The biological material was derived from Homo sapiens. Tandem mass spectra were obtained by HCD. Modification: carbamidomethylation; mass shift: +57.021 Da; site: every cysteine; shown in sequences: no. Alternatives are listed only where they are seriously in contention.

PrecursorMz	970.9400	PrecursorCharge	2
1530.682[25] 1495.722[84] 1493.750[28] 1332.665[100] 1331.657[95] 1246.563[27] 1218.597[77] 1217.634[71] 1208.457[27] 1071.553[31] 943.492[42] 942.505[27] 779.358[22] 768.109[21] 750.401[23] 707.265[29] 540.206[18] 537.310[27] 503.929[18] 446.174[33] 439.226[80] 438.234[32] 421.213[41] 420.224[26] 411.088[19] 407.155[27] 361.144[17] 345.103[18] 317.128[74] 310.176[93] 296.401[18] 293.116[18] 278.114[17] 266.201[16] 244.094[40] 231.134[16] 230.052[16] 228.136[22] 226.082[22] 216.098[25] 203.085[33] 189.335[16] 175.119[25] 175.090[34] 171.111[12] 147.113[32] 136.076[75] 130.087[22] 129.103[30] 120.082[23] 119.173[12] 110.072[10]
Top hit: MANEYNFQ(+0.98)YELVQYK
Assignment confidence: 0.75
Close rivals: MANEYN(+0.98)FQYELVQYK [0.25]
Precursor neutral mass: 1939.865 Da
Peak annotations (best match): {"Imm-F": 120.082, "y1-H2O+": 129.103, "y1-NH3+": 130.087, "Imm-Y": 136.076, "y1+": 147.113, "a2+": 175.090, "b2+": 203.085, "internal NE-CO": 216.098, "internal NE-H2O": 226.082, "internal VQ": 228.136, "internal NE": 244.094, "internal YN": 278.114, "internal EY": 293.116, "y2+": 310.176, "b3+": 317.128, "internal NEY": 407.155, "y3-H2O+": 420.224, "y3-NH3+": 421.213, "y3+": 438.234, "b4+": 446.174, "y4+": 537.310, "y7+": 942.505, "y8+": 1071.553, "y9+": 1218.597, "y10+": 1332.665, "y11+": 1495.722}